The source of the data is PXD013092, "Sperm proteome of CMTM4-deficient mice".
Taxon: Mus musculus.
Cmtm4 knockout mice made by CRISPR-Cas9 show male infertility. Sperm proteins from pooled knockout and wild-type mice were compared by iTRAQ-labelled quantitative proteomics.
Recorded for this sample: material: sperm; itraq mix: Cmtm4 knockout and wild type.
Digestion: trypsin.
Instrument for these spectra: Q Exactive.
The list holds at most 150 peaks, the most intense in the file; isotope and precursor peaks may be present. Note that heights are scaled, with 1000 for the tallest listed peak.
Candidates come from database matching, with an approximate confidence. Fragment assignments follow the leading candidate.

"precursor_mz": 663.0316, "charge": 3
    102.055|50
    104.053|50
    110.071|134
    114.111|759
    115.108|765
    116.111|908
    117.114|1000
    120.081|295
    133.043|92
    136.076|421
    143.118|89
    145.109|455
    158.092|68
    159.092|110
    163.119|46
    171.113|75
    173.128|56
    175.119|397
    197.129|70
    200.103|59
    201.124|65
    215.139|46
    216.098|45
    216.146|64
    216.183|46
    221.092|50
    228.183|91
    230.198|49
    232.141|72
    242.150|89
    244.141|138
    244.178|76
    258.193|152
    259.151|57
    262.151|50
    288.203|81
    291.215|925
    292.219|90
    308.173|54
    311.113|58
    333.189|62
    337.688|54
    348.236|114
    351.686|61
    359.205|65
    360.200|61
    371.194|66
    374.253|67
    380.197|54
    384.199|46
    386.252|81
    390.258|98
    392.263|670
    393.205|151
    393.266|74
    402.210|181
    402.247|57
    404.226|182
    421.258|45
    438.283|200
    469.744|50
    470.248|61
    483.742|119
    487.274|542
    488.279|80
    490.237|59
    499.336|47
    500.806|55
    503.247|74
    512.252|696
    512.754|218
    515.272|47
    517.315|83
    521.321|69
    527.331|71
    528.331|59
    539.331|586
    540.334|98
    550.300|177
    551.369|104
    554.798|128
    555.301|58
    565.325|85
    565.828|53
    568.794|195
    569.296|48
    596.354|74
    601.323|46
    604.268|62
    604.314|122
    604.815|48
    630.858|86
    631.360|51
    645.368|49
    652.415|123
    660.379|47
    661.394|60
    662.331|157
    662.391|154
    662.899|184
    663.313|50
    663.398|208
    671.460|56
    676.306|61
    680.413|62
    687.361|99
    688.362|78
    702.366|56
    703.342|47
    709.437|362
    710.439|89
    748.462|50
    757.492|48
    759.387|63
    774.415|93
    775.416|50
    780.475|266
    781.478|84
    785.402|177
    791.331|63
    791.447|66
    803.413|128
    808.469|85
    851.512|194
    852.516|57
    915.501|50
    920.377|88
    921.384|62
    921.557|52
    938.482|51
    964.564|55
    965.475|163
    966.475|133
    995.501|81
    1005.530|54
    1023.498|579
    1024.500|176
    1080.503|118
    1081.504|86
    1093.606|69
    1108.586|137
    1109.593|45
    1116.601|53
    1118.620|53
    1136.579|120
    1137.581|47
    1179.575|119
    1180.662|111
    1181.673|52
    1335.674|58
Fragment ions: y1+ +K[+144.1021] (291.215) | y2+ +T (392.263) | y3+ +F (539.331) | y4+ +L (652.415) | y5+ +G (709.437) | y6+ +A (780.475) | y7+ +A (851.512) | b3+ +[+144.1021]-RAN[+0.9840] (487.274) | b3++ (244.141) | b4+ +N (601.323) | b5+ +T (702.366) | b5++ (351.686) | b6+ +T (803.413) | b6++ (402.210) | b7++ +Y (483.742) | b8+ +G (1023.498) | b8++ (512.252) | b9+ +L (1136.579) | b9++ (568.794) | b10++ +A (604.314) | b12+ +AG (1335.674) | y2-H2O+ (374.253) | y3-H2O+ (521.321) | b3-NH3+ (470.248) | b6-H2O+ (785.402) | b6-H2O++ (393.205) | b8-H2O++ (503.247) | a6+ (775.416) | a8+ (995.501) | a9+ (1108.586) | GL-CO internal (143.118) | GL internal (171.113) | AAG internal (200.103) | NT internal (216.098) | YG internal (221.092) | GLA internal (242.150) | imm. F (120.081) | imm. Y (136.076) | cleaved tag (145.109) | reporter ion (114.111) | reporter ion (115.108) | reporter ion (116.111) | reporter ion (117.114) | y1+ isotope (292.219) | y2+ isotope (393.266) | b3+ isotope (488.279) | b8++ isotope (512.754) | y3+ isotope (540.334) | b9++ isotope (569.296) | b10++ isotope (604.815) | y5+ isotope (710.439) | y6+ isotope (781.478) | y7+ isotope (852.516) | b8+ isotope (1024.500) | a9+ isotope (1109.593) | b9+ isotope (1137.581)
ID: [+144.1021]-RAN[+0.9840]NTTYGLAAGLFTK[+144.1021], 0.98
PTMs: an iTRAQ 4-plex tag on the N-terminus, deamidation on N3 and an iTRAQ 4-plex tag on K16 | Bonds covered: 13 of 15 | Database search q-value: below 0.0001 | Source protein: Aldehyde dehydrogenase 1A1 (Aldh1a1, P24549) | Observed mass: 1986.073 Da | Order not shown by the fragments: R1-N3